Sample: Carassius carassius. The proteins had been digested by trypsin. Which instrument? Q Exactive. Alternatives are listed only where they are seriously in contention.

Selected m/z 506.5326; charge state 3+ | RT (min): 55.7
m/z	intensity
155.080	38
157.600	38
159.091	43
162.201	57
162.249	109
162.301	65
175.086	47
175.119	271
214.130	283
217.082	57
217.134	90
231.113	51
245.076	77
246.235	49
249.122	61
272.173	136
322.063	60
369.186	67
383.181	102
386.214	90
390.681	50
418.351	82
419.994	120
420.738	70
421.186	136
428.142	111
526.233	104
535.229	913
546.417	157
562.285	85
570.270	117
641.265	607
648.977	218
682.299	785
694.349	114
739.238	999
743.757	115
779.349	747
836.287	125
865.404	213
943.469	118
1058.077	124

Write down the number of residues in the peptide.
The peptide is 12 residues long.

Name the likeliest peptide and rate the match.
* RGS[Phospho]QDDPFNMDR - 0.99

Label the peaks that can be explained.
| m/z | ion |
|---|---|
| 739.24 | b6 |
| 535.23 | y4 |
| 682.30 | y5 |
| 779.35 | y6 |
| 641.27 | b6-H3PO4 |
| 214.13 | b2 |
| 175.12 | y1 |
| 421.19 | y3 |
| 836.29 | b7 |
| 526.23 | b5-H3PO4 |

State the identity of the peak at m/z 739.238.
For m/z 739.238, the assignment is b6: the first 6 residues (RGSQDD), charge 1+.

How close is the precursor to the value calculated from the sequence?
The calculated value is m/z 506.5328, and the resulting error is -0.4 ppm.